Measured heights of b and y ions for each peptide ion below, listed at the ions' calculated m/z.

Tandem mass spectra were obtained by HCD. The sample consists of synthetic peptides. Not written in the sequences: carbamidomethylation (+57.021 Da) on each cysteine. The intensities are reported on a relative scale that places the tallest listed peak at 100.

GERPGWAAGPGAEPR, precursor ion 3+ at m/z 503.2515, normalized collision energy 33
175.12	5	y1
187.07	2	b2
272.17	58	y2
313.67	100	y6 2+
342.18	20	y7 2+
343.17	11	b3
377.69	19	b7 2+
401.21	8	y3
413.20	11	b8 2+
441.71	8	b9 2+
472.25	15	y4
497.25	10	b5
529.27	84	y5
554.27	1	b12 2+
626.33	67	y6
661.34	1	y13 2+
667.32	1	b14 2+
683.35	63	y7
754.38	53	y8
825.40	24	b8
882.42	30	b9

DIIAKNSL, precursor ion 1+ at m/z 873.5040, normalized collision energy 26
229.12	36	b2
333.18	4	y3
342.20	92	b3
413.24	100	b4
461.27	86	y4
532.31	87	y5
541.33	28	b5
645.39	30	y6
655.38	86	b6
742.41	60	b7
758.48	12	y7

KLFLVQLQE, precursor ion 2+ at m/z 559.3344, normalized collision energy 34
148.06	100	y1
242.19	11	b2
276.12	32	y2
301.21	4	b5 2+
365.24	11	b6 2+
389.20	9	y3
389.25	13	b3
502.34	36	b4
517.26	10	y4
601.41	64	b5
729.47	69	b6
842.55	33	b7

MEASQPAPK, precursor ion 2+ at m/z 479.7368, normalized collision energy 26
147.11	2	y1
244.17	34	y2
261.09	51	b2
315.20	1	y3
332.13	9	b3
412.26	26	y4
414.22	1	y8 2+
547.22	5	b5
627.35	20	y6
698.38	100	y7
715.31	2	b7
827.43	34	y8

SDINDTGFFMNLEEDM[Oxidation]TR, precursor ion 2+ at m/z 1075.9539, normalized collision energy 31
175.12	16	y1
203.07	23	b2
276.17	16	y2
316.15	29	b3
423.20	35	y3
430.19	15	b4
538.23	36	y4
545.22	26	b5
646.27	19	b6
667.27	61	y5
703.29	16	b7
796.31	83	y6
850.36	20	b8
909.40	47	y7
997.43	7	b9
1023.44	91	y8
1128.47	3	b10
1154.48	84	y9
1301.55	100	y10
1448.62	23	y11
1505.64	42	y12
1606.69	14	y13
1721.71	3	y14